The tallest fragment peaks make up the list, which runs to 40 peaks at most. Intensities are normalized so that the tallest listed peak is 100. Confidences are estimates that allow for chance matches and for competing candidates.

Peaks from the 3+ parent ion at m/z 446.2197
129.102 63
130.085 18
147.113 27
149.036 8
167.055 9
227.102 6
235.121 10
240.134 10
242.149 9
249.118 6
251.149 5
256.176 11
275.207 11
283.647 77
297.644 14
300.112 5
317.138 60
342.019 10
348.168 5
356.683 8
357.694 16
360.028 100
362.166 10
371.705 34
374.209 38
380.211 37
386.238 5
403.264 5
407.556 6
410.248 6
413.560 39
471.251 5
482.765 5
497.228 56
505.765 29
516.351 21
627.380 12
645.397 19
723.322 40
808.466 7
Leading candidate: RC[Carbamidomethyl]PT[Phospho]PEIQKK [0.99]
Elemental formula: C53H94N17O19PS | Monoisotopic mass: 1335.6370 Da | Mass error: +0.2 ppm | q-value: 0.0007 | Organism: Homo sapiens | Observed mass: 1335.637 Da
Peaks accounted for: 147.113 -> y1 | 275.207 -> y2 | 403.264 -> y3 | 516.351 -> y4 | 645.397 -> y5 | 317.138 -> b2 | 129.102 -> y1-H2O | 130.085 -> y1-NH3 | 386.238 -> y3-NH3 | 627.380 -> y5-H2O | 300.112 -> b2-NH3 | 497.228 -> b4-H3PO4 | 249.118 -> b4-H3PO4²⁺ | 297.644 -> b5-H3PO4²⁺ | 723.322 -> b6-H3PO4 | 362.166 -> b6-H3PO4²⁺ | 413.560 -> prec-H3PO4³⁺ | 227.102 -> int PE | 242.149 -> int IQ

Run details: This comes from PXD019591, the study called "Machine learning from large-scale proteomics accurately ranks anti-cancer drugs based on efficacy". Sample source (organism): Homo sapiens. The sample: material: cancer cell line. Digestion was done with trypsin. Measurements were performed with Q Exactive Plus as the instrument.